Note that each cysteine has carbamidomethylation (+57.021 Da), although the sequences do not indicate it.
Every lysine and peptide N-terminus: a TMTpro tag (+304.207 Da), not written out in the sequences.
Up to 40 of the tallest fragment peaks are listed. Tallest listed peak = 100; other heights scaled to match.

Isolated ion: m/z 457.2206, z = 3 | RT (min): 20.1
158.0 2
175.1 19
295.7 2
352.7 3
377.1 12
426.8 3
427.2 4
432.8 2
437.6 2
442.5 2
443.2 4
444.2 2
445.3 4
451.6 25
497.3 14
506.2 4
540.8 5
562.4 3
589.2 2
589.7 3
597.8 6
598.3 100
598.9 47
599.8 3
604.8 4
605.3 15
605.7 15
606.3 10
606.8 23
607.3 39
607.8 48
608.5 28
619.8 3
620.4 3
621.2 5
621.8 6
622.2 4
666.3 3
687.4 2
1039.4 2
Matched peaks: 175.1 (y1) | 377.1 (y3) | 506.2 (y4) | 666.3 (y5) | 295.7 (b2^2) | 352.7 (b3^2) | 432.8 (b4^2) | 497.3 (b5^2) | 540.8 (b6^2) | 598.3 (b7^2) | 158.0 (y1-NH3) | 687.4 (b3-NH3) | 562.4 (a2) | 451.6 (p-H2O^3)
Call: RENCESDR (confident)
Mods: only the fixed ones
Chemical formula: C46[13C]7H89N17[15N]2O21S
Theoretical neutral mass: 1368.6377 Da
Mass error: +1.7 ppm
Intensity explained: 41%
Backbone bonds with an ion: 6 of 7
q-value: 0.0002
Species: Streptomyces formicae
Measured neutral mass: 1368.640 Da
Residues the ladder does not order: R1-E2

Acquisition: Derived from Streptomyces formicae. Experimental condition: material: whole-cell biomass; medium: SFM agar; time: 5 days growth. Cleaved with trypsin. Acquisition: CID on Orbitrap Eclipse. Expect fragment mass errors of up to 0.5 m/z.